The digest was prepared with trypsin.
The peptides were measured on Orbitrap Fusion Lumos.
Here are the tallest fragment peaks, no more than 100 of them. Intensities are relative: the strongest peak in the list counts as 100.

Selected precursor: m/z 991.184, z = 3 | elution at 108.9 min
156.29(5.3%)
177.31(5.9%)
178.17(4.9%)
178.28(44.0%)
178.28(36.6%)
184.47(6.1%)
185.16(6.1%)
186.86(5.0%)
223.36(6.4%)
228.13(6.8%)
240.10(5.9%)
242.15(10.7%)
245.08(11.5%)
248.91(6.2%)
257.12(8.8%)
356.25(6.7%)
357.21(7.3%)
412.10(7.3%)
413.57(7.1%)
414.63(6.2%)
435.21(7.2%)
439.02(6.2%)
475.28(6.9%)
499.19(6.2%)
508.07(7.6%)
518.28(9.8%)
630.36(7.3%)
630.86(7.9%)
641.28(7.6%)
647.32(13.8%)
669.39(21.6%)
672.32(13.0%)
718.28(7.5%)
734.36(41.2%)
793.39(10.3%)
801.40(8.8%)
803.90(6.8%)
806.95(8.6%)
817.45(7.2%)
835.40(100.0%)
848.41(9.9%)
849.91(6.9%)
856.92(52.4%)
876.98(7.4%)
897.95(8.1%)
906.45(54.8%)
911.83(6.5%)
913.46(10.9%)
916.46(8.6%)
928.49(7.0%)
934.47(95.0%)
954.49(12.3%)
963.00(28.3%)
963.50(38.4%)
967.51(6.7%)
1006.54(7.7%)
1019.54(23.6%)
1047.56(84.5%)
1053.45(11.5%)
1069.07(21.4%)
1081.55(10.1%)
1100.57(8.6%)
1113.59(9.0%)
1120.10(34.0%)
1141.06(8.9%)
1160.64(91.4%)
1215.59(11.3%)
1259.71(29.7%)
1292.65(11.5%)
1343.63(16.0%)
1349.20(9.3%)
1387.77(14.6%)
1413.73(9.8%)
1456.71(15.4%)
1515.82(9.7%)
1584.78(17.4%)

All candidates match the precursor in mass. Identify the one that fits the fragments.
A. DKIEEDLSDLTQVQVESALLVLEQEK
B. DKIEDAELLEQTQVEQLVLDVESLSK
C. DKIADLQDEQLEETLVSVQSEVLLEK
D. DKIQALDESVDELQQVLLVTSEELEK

Answer: D
Ion types: b and y; matched: 1 for A, 2 for B, 1 for C and 23 for D.

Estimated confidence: 99%
Matched peaks: {"internal-QV": 228.13, "internal-IQ": 242.15, "internal-DE": 245.08, "internal-QQ": 257.12, "b3+": 357.21, "y4+": 518.28, "y11++": 630.36, "y11++ M+1": 630.86, "y5+": 647.32, "b6+": 669.39, "b12++": 672.32, "y6+": 734.36, "y7+": 835.40, "b15-NH3++": 848.41, "b15++": 856.92, "b16-NH3++": 897.95, "b16++": 906.45, "b8+": 913.46, "y8-H2O+": 916.46, "y16-NH3++": 928.49, "y8+": 934.47, "b17++": 963.00, "b17++ M+1": 963.50, "b18++": 1019.54, "y9+": 1047.56, "b19++": 1069.07, "b10-H2O+": 1081.55, "y10+": 1160.64, "y11+": 1259.71, "b12+": 1343.63, "y12+": 1387.77, "b13+": 1456.71, "y13+": 1515.82, "b14+": 1584.78}